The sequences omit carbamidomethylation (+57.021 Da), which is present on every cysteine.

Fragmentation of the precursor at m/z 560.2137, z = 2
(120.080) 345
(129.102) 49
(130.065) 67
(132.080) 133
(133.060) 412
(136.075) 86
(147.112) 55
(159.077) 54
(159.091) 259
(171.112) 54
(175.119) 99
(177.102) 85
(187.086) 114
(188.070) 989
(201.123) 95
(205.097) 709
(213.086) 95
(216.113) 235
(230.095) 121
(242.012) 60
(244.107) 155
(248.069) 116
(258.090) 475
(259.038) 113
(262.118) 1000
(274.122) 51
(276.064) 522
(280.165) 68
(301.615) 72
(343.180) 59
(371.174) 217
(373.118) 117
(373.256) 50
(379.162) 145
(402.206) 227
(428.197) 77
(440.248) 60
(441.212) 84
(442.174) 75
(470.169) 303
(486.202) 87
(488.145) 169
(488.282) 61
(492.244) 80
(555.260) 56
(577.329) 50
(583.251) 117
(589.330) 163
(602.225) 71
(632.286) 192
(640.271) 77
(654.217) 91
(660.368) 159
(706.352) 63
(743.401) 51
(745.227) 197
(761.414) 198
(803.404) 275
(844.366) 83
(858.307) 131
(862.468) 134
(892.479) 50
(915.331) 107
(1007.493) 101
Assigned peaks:
205.097  y1
262.118  y2
632.286  y5
844.366  y7
276.064  b2
373.118  b3
488.145  b4
745.227  b6
858.307  b7
915.331  b8
187.086  y1-H2O
244.107  y2-H2O
248.069  a2
371.174  int(PCI)
428.197  int(PCIG)
470.169  int(CPDP)
486.202  int(DPCI)
583.251  int(PDPCI)
640.271  int(PDPCIG)
159.091  W immonium
Top candidate: DCPDPCIGW
Estimated probability: 0.99
Calculated monoisotopic mass: 1118.4161 Da | Precursor mass error: -2.9 ppm | Intensity explained: 44% | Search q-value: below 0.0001 | Protein: Acid ceramidase (ASAH1, Q13510) | Protein's organism: Homo sapiens

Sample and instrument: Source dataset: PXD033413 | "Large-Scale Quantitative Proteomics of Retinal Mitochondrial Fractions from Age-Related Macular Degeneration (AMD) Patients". Source organism: Homo sapiens. Sample details: material: retinal pigment epithelium, organelle-enriched fraction; clinical group: early AMD (Minnesota Grading System stage 2). Enzyme: trypsin. The spectra were recorded on Orbitrap Fusion Lumos.